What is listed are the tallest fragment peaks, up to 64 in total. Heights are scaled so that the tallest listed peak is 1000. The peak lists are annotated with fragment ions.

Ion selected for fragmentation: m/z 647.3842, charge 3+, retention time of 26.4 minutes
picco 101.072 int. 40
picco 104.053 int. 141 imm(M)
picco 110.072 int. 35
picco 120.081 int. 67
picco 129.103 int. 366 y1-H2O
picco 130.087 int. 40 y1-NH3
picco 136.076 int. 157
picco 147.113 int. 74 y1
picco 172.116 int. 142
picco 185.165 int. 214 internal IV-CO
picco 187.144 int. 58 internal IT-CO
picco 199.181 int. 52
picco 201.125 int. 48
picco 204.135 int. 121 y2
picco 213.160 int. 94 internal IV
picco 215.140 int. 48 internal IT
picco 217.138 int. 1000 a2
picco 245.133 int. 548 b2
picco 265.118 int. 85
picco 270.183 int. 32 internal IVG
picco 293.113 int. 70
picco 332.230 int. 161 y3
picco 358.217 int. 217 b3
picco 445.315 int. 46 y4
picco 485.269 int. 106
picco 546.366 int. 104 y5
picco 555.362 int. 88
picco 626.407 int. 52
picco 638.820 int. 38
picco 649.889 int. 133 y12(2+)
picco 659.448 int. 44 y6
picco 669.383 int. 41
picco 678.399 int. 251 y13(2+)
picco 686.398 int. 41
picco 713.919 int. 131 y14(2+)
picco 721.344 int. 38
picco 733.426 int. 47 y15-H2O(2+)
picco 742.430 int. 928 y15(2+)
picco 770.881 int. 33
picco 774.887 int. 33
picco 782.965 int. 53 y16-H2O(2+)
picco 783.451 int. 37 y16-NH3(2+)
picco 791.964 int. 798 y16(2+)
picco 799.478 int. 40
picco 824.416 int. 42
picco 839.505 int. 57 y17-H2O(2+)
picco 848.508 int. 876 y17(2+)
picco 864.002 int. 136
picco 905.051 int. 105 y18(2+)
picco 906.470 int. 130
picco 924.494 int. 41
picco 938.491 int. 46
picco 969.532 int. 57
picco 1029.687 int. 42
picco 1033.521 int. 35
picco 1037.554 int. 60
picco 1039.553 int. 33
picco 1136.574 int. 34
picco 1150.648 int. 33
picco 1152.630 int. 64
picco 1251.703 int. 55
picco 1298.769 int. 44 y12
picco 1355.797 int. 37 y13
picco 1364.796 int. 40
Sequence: MIIVGAGPGDKELITIKGK
P(correct): 0.99
Other possibilities: none in contention
Modifications: none; Theoretical neutral mass: 1939.1176 Da; Precursor error: +6.8 ppm; Explained intensity: 77%; From protein: Precorrin-4 C11-methyltransferase (cbiF, Q6LWP7); Position in protein: 4-22; Organism: Methanococcus maripaludis; Residues whose order the peaks leave open: P8-L13

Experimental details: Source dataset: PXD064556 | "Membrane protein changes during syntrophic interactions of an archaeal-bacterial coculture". Organisms in this study: Nitratidesulfovibrio vulgaris str. Hildenborough and Methanococcus maripaludis S2. Conditions of this sample: treatment: monoculture; material: whole cells; medium: CCMA medium, anaerobic, 37 °C; time: stationary phase. Proteins were subjected to digestion with trypsin. For these measurements the instrument was Orbitrap Exploris 480 and fragmentation was done by HCD.